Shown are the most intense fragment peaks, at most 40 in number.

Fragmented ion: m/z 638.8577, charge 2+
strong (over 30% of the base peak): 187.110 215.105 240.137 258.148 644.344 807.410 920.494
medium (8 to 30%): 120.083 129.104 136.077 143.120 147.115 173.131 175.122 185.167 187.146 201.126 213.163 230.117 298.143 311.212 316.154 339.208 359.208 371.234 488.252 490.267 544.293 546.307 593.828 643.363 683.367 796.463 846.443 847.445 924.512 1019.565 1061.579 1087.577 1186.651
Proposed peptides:
- VGTVLYGVEPSR	99%
Molecular formula: C57H93N15O18
Calculated mass: 1275.6823 Da
Explained intensity: 53%
Cleavages seen: 7 of 11
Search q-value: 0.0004
Order not shown by the fragments: V1-T3, G7-V8, P10-S11
What each peak is: 129.104 a(2)+ | 136.077 imm Y | 173.131 TV-CO internal | 175.122 y(1)+ | 185.167 VL-CO internal | 201.126 TV internal | 213.163 VL internal | 240.137 b(3)-H2O+ | 258.148 b(3)+ | 339.208 b(4)-H2O+ | 359.208 y(3)+ | 371.234 GTVL internal | 488.252 y(4)+ | 644.344 y(6)+ | 807.410 y(7)+ | 920.494 y(8)+ | 1019.565 y(9)+

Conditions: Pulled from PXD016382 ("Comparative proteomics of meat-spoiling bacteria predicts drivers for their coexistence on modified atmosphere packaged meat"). Sample conditions: material: bacterial cells; medium: meat simulation medium; time: exponential growth phase. Digestion protease: trypsin. Instrument: Q Exactive HF-X (fragmentation by HCD).